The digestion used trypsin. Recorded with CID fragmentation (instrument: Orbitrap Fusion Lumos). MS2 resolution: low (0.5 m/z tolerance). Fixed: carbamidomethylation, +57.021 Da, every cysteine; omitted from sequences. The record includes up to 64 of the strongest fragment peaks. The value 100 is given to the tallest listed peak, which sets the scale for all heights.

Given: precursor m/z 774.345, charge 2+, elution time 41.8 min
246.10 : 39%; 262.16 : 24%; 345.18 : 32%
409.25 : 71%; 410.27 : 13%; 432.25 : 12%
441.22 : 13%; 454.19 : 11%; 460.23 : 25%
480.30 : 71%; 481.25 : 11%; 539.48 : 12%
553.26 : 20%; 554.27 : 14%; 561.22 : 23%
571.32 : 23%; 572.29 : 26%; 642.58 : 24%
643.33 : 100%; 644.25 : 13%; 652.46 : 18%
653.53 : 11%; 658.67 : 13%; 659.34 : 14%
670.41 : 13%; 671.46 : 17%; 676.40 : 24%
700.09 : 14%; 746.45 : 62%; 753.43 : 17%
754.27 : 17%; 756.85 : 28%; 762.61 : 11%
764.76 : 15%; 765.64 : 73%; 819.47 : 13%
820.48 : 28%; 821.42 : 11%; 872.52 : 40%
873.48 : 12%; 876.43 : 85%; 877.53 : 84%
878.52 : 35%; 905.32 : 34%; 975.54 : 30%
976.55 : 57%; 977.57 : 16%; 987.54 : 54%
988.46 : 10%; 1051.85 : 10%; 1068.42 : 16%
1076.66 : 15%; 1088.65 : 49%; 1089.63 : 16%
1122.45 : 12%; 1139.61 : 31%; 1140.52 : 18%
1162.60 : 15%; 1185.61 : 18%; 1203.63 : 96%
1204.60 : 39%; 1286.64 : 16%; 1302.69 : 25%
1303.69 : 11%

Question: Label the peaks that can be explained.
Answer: 246.10: b_2; 262.16: y_2; 345.18: b_3; 409.25: y_3; 410.27: y_3 M+1; 432.25: a_4; 460.23: b_4; 480.30: y_4; 481.25: y_4 M+1; 561.22: b_5; 643.33: y_5; 644.25: y_5 M+1; 659.34: b_6-NH3; 676.40: b_6; 753.43: y_6-H2O; 765.64: parent-H2O++; 872.52: y_7; 873.48: y_7 M+1; 905.32: b_8; 987.54: y_8; 988.46: y_8 M+1; 1068.42: b_9; 1088.65: y_9; 1089.63: y_9 M+1; 1122.45: b_10-NH3; 1139.61: b_10; 1140.52: b_10 M+1; 1185.61: y_10-H2O; 1203.63: y_10; 1204.60: y_10 M+1; 1286.64: b_11; 1302.69: y_11; 1303.69: y_11 M+1

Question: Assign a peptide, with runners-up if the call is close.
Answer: MNVDTDTQYAFSR [99%]

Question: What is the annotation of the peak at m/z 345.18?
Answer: That peak, m/z 345.18, is b_3: the first 3 residues (MNV), charge 1+.

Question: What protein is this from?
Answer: Fructose-bisphosphate aldolase (H641_04568, U1GFN0), residues 270 to 282; it is shared, with other genes numbering 1.

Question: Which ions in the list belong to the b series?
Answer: b2, b3, b4, b5, b6, b8, b9, b10 and b11.

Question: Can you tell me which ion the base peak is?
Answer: m/z 643.33 is y_5: the last 5 residues (YAFSR), charge 1+.